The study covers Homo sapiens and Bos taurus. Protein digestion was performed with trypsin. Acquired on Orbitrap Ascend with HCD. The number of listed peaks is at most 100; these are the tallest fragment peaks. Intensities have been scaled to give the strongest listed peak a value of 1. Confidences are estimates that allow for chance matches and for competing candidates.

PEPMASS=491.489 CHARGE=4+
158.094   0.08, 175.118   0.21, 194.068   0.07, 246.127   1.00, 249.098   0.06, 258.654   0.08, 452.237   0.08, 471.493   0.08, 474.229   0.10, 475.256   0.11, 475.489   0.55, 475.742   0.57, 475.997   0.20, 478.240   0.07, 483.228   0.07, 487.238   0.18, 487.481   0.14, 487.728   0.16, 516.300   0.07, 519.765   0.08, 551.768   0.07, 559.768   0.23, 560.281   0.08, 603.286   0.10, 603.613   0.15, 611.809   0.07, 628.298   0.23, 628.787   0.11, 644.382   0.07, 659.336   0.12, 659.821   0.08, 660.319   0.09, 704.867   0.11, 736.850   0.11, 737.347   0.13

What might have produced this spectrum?
[+304.2071]-M[+15.9949]QQHEQALADC[+57.0215]RR
Estimated confidence: 99%
Lower-ranked matches: -

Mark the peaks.
158.094 [y1-17] | 175.118 [y1] | 246.127 [y3^2] | 475.489 [precursor-64^4] | 475.742 [precursor-64^4+i] | 475.997 [precursor-64^4+2i] | 487.238 [precursor-17^4] | 487.728 [b5^2] | 551.768 [b6^2] | 559.768 [y9^2] | 628.298 [y10^2] | 736.850 [b10^2] | 737.347 [b10^2+i]

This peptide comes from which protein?
E3 ubiquitin-protein ligase CHIP (STUB1, Q9UNE7, Homo sapiens), residues 73 to 85; it is shared, with other genes numbering 3.

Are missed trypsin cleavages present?
Yes; the enzyme missed 1, after R12.

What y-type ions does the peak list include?
y1, y3, y9 and y10.

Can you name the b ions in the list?
b5, b6 and b10.